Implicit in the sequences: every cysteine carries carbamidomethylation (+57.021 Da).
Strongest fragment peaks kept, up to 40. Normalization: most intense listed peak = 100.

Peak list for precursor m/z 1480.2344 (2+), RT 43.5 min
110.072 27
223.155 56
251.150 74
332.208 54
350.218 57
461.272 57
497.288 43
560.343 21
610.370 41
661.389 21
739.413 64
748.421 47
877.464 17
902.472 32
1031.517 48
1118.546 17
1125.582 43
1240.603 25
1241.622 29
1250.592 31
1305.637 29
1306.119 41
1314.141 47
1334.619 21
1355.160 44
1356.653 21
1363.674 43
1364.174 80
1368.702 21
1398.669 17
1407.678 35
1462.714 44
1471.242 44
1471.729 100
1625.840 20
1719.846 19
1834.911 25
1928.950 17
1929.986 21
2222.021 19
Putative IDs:
1. HIVFLEYESSEKEKDTFESTVQVSK (prob. 99%)
Molecular formula: C132H203N31O46
Error: +1.5 ppm
Intensity explained: 87%
Species: Homo sapiens
Measured neutral mass: 2958.454 Da
Order not fixed by the main ion series: H1-I2, S10-E11, T16-F17, S24-K25
Assigned peaks: {"461.272": "y4", "560.343": "y5", "661.389": "y6", "748.421": "y7", "877.464": "y8", "1125.582": "y10", "1240.603": "y11", "1368.702": "y12", "1625.840": "y14", "1928.950": "y17", "1305.637": "y22^2", "1355.160": "y23^2", "251.150": "b2", "350.218": "b3", "497.288": "b4", "610.370": "b5", "739.413": "b6", "902.472": "b7", "1031.517": "b8", "1118.546": "b9", "1334.619": "b11", "1462.714": "b12", "1719.846": "b14", "1834.911": "b15", "1314.141": "b22^2", "1363.674": "b23^2", "332.208": "b3-H2O", "1398.669": "b24-NH3^2", "223.155": "a2", "1471.242": "precursor-H2O^2", "1471.729": "precursor-NH3^2", "110.072": "imm(H)", "1364.174": "b23^2 M+1"}

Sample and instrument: The sample was sourced from Homo sapiens. The peptides result from digestion with trypsin. The method of fragmentation was HCD.